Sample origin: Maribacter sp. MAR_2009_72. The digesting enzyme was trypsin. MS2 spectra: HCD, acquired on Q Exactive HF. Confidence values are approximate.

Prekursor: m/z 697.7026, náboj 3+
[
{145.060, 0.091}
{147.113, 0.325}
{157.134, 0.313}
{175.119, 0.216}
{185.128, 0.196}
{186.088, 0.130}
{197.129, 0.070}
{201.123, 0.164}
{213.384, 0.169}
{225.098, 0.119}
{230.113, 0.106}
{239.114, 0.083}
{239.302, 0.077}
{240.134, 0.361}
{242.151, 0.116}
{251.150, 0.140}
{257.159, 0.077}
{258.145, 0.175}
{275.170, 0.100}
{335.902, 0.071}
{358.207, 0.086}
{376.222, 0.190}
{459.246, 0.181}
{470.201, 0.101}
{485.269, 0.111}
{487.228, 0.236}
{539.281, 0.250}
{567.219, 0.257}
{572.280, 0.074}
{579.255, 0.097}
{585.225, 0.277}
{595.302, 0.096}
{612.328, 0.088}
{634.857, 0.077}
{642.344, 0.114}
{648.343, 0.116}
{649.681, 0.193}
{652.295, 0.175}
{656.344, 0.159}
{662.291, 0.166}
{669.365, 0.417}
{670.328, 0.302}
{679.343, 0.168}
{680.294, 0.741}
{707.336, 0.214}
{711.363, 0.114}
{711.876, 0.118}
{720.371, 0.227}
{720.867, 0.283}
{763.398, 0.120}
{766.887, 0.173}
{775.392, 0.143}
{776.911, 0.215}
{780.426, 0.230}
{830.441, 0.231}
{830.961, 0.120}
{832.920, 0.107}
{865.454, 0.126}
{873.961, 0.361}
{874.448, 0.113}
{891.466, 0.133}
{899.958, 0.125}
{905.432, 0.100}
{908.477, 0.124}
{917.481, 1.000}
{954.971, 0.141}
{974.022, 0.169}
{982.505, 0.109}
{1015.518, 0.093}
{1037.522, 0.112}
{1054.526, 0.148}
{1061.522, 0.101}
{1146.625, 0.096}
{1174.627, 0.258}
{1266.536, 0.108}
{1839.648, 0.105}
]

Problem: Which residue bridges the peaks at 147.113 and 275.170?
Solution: The observed gap, 128.057, agrees with the residue mass of glutamine (Q), 128.059.

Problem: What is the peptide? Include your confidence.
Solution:
- GSISSGFRAPTLHQIYTQK 0.99

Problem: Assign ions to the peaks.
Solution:
  147.113 y1
  275.170 y2
  376.222 y3
  539.281 y4
  780.426 y6
  917.481 y7
  459.246 y7²⁺
  830.441 y14²⁺
  873.961 y15²⁺
  974.022 y17²⁺
  649.681 y17³⁺
  145.060 b2
  258.145 b3
  1061.522 b11
  1174.627 b12
  656.344 b13²⁺
  720.371 b14²⁺
  776.911 b15²⁺
  257.159 y2-H2O
  358.207 y3-H2O
  763.398 y6-NH3
  865.454 y15-NH3²⁺
  908.477 y16-H2O²⁺
  240.134 b3-H2O
  711.363 b14-H2O²⁺
  899.958 b17-H2O²⁺
  1146.625 a12
  720.867 b14²⁺ M+1